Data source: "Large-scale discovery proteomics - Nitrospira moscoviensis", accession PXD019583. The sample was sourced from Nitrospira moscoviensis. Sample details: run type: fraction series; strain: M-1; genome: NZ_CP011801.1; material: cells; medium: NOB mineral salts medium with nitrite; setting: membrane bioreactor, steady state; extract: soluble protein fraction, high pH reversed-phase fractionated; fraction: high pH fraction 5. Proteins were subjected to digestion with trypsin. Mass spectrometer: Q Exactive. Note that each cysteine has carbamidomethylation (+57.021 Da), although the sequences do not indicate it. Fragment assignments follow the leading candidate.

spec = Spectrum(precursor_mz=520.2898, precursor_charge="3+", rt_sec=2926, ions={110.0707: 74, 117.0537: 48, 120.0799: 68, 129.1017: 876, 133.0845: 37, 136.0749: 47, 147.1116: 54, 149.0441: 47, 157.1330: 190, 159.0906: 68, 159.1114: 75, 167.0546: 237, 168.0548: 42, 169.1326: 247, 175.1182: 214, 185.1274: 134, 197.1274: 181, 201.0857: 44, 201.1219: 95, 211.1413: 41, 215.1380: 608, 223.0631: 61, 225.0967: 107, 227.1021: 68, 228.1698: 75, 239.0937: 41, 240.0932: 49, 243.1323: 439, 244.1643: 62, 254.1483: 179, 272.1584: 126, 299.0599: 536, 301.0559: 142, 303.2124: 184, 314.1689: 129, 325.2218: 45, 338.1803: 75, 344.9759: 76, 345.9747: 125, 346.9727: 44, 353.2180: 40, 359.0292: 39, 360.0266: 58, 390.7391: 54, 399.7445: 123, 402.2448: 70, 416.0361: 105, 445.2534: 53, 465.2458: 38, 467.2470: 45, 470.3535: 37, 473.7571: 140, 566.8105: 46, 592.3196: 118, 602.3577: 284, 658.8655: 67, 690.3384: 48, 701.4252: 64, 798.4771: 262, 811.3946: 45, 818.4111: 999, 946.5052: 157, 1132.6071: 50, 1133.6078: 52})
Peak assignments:
175.1182 y1
445.2534 y4
592.3196 y5
818.4111 y7
946.5052 y8
473.7571 y8^2
1132.6071 y10
566.8105 y10^2
658.8655 y12^2
243.1323 b2
314.1689 b3
465.2458 y8-17^2
215.1380 a2
254.1483 internal ALS-18
272.1584 internal ALS
325.2218 internal VKP
120.0799 F immonium
1133.6078 y10 isotope
Peptide call: LEALSVKPEFAAQR 99%
Theoretical neutral mass: 1557.8515 Da
Explained intensity: 39%
Backbone bonds with an ion: 8 of 13
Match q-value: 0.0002
Source protein: Uncharacterized protein (NITMOv2_3826, A0A0K2GGX9)
Order not shown by the fragments: L1-E2, S5-V6, P8-E9, A11-Q13